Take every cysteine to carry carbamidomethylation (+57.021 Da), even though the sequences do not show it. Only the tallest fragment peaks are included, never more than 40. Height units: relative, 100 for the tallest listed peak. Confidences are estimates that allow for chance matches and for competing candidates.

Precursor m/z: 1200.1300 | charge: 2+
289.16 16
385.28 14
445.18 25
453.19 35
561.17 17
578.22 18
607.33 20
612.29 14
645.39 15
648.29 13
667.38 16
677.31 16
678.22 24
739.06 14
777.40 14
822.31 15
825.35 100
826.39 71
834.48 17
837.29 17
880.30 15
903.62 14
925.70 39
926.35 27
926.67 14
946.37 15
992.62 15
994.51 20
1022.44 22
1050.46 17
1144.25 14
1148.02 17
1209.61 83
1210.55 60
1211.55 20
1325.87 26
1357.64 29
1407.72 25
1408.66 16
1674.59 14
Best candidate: LASYGCQVIVVPADTPPEEILK
Confidence in the match: 60%
Other possibilities: anything else - 40%
Neutral mass: 2398.245 Da
Ions assigned:
289.16 16 ?
385.28 14 ?
445.18 25 ?
453.19 35 ?
561.17 17 ?
578.22 18 ?
607.33 20 ?
612.29 14 ?
645.39 15 ?
648.29 13 ?
667.38 16 ?
677.31 16 ?
678.22 24 ?
739.06 14 ?
777.40 14 ?
822.31 15 ?
825.35 100 y(7)
826.39 71 ?
834.48 17 ?
837.29 17 ?
880.30 15 ?
903.62 14 ?
925.70 39 ?
926.35 27 y(8)
926.67 14 ?
946.37 15 ?
992.62 15 b(9)
994.51 20 ?
1022.44 22 ?
1050.46 17 ?
1144.25 14 ?
1148.02 17 ?
1209.61 83 y(11)
1210.55 60 y(11) M+1
1211.55 20 ?
1325.87 26 ?
1357.64 29 ?
1407.72 25 y(13)
1408.66 16 y(13) M+1
1674.59 14 ?

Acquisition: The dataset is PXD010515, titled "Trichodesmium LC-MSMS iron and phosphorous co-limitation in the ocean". Sample from Trichodesmium erythraeum IMS101. Experimental condition: strain: IMS101. Digestion: trypsin. Acquisition was done on Orbitrap Fusion. Low-resolution MS/MS; allow 0.5 m/z on fragment masses.